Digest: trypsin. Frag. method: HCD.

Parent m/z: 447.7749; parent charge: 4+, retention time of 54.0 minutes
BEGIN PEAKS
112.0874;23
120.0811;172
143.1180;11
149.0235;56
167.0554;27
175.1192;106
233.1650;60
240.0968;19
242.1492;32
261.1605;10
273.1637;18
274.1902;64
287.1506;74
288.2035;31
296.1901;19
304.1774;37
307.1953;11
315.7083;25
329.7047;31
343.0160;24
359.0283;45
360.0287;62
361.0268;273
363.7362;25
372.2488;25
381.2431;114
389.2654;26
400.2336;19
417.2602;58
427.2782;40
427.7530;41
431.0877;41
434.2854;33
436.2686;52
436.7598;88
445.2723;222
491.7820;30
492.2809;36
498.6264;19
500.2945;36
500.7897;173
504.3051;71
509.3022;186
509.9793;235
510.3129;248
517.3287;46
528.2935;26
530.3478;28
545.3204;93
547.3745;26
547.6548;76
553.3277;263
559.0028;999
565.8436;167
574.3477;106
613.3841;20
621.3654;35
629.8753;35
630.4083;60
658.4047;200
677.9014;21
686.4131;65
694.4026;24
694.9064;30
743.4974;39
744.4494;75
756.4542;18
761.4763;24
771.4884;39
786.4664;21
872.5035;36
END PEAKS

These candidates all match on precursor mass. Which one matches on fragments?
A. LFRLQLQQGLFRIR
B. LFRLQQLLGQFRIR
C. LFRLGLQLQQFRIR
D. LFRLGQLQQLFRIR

LFRLQLQQGLFRIR, candidate A.

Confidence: confident
Fragment assignments: 112.0874 = Imm-R-17 | 120.0811 = Imm-F | 175.1192 = y1 | 233.1650 = a2 | 242.1492 = LQ internal | 261.1605 = b2 | 288.2035 = y2 | 296.1901 = y4(2+) | 304.1774 = FR internal | 329.7047 = b5(2+) | 381.2431 = y6(2+) | 389.2654 = a3 | 400.2336 = b3-17 | 417.2602 = b3 | 427.2782 = y3-17 | 436.7598 = y7-17(2+) | 445.2723 = y7(2+) | 500.7897 = y8-17(2+) | 509.3022 = y8(2+) | 509.9793 = y12(3+) | 510.3129 = y12(3+)+i | 530.3478 = b4 | 545.3204 = FRLQ internal | 559.0028 = y13(3+) | 565.8436 = y9(2+) | 574.3477 = y4-17 | 621.3654 = y10-17(2+) | 629.8753 = y10(2+) | 630.4083 = a5 | 658.4047 = b5 | 677.9014 = y11-17(2+) | 686.4131 = y11(2+) | 743.4974 = a6 | 744.4494 = y6-17 | 761.4763 = y6 | 771.4884 = b6 | 872.5035 = y7-17